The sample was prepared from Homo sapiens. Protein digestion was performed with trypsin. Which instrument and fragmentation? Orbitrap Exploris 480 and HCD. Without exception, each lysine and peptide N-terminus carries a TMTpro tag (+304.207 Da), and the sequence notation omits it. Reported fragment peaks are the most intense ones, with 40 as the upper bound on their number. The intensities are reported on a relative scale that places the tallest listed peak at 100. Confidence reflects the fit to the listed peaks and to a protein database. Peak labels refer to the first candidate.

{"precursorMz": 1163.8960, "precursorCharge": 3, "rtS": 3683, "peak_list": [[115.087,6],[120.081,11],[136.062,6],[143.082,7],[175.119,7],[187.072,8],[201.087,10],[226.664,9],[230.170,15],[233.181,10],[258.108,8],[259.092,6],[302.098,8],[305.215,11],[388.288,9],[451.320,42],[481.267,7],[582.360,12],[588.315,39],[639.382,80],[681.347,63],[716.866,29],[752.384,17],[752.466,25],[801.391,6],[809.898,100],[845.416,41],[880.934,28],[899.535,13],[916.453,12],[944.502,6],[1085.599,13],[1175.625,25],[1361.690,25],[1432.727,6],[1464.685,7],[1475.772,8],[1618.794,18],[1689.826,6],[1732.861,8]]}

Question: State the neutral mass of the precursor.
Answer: The neutral mass is 3488.666 Da, from (m/z − 1.00728) × 3.

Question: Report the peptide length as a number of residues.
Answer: Peptide length = 27 residues.

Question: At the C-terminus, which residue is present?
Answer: K (lysine).

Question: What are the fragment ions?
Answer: y1 +K = 451.320, y2 +M = 582.360, y3 +G = 639.382, y4 +L = 752.466, y5 +F = 899.535, y7 +GE = 1085.599, b5²⁺ = 481.267, b7 +VD = 1175.625, b7²⁺ = 588.315, b9 +AD = 1361.690, b9²⁺ = 681.347, b10 +A = 1432.727, b10²⁺ = 716.866, b11²⁺ +A = 752.384, b12 +D = 1618.794, b12²⁺ = 809.898, b13 +A = 1689.826, b13²⁺ = 845.416, b14²⁺ +A = 880.934, b15²⁺ +A = 916.453, b5-NH3 = 944.502, b12-NH3²⁺ = 801.391, internal AA-CO = 115.087, internal AA = 143.082, internal DA = 187.072, internal AE = 201.087, internal ADA = 258.108, internal EE = 259.092, internal DAD = 302.098, Imm-F = 120.081, cleaved tag = 305.215

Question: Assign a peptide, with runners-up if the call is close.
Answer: LREEEVDADAADAAAAEEEDGEFLGMK - almost certain

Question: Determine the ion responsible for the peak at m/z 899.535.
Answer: The peak at m/z 899.535 is assigned to y5, which represents the last 5 residues (FLGMK), charge 1+.

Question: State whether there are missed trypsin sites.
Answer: 1, located after R2.